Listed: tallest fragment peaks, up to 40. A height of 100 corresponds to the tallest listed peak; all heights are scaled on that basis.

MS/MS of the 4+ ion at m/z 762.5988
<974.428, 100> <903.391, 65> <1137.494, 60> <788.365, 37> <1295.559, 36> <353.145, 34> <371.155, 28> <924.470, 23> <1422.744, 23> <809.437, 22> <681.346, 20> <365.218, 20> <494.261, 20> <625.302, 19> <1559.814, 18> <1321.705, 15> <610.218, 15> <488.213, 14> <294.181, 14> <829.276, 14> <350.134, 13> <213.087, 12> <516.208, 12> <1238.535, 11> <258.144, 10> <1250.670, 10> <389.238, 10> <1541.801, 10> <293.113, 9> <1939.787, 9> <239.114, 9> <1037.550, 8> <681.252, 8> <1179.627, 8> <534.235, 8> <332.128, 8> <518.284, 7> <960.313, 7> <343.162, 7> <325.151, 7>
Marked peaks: 389.238 -> y3, 518.284 -> y4, 681.346 -> y5, 809.437 -> y6, 924.470 -> y7, 1037.550 -> y8, 1179.627 -> y10, 1250.670 -> y11, 1321.705 -> y12, 1422.744 -> y13, 1559.814 -> y14, 293.113 -> b5++, 829.276 -> b7, 960.313 -> b8, 1939.787 -> b18, 258.144 -> y2-H2O, 1541.801 -> y14-H2O
Best match: NADM[+15.9949]HEDMQETAVHTAAAALDKYEIEK - fairly high, 95%
PTMs: oxidation on M4; Formula: C127H199N35O48S2; Calculated monoisotopic mass: 3046.3648 Da; Mass error: +0.4 ppm; Matched intensity: 29%; Bond coverage: 15 of 26; Protein: Probable dynein light chain (Q94748); Position in protein: 10-36; Species: Schistosoma mansoni

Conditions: Sample: Schistosoma mansoni. Conditions of this sample: material: male head; time: adult, 45 days after mouse infection; sex: male. The proteins had been digested by trypsin.